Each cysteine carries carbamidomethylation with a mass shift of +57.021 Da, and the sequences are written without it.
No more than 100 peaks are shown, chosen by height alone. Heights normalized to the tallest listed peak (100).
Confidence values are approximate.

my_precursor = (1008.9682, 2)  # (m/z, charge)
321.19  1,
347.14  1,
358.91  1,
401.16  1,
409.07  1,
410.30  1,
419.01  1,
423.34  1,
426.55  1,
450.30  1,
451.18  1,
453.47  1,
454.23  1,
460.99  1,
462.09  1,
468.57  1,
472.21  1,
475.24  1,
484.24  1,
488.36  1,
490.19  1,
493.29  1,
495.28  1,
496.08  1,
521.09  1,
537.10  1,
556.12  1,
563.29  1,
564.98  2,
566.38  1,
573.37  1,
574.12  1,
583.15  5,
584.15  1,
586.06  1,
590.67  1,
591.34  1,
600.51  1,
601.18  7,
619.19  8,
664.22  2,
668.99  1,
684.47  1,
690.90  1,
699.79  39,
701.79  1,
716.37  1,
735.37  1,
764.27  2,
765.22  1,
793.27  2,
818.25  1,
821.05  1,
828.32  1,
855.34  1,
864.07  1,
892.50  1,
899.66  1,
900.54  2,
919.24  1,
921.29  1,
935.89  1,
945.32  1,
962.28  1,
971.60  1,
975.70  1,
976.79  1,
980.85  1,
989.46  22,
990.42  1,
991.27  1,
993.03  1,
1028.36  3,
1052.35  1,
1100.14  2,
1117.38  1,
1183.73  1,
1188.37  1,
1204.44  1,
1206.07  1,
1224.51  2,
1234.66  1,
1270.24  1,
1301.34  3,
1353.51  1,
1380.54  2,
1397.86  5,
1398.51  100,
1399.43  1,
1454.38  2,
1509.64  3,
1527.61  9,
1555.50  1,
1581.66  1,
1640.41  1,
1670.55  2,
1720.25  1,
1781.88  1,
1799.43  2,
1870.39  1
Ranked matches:
1) SSDSIEPPSQPVETTDEAK, 0.99
PTMs: none
Chemical formula: C83H133N21O37
Mass error: +2.3 ppm
Intensity explained: 74%
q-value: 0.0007
Protein: Os05g0349500 protein (Os05g0349500, B9FH06)
Species: Oryza sativa
Neutral mass: 2015.922 Da
Residues whose order the peaks leave open: S1-I5, P8-Q10, P11-V12, T14-K19
Assignments: 601.18 b_6-18, 619.19 b_6, 664.22 y_6, 699.79 y_13^2+, 793.27 y_7, 989.46 y_9, 990.42 y_9 isotope, 1028.36 b_10, 1224.51 b_12, 1301.34 y_12, 1380.54 y_13-18, 1398.51 y_13, 1399.43 y_13 isotope, 1509.64 y_14-18, 1527.61 y_14

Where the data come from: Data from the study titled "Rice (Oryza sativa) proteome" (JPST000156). Sample origin: Oryza sativa. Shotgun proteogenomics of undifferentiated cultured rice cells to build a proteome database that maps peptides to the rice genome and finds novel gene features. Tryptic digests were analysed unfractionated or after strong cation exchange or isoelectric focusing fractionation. Experimental condition: material: undifferentiated cultured cells; extract: tryptic digest; fraction: SCX flow-through. The peptides result from digestion with trypsin. Precursors were fragmented using CID; instrument: LTQ Orbitrap. Low-resolution MS/MS; allow 0.5 m/z on fragment masses.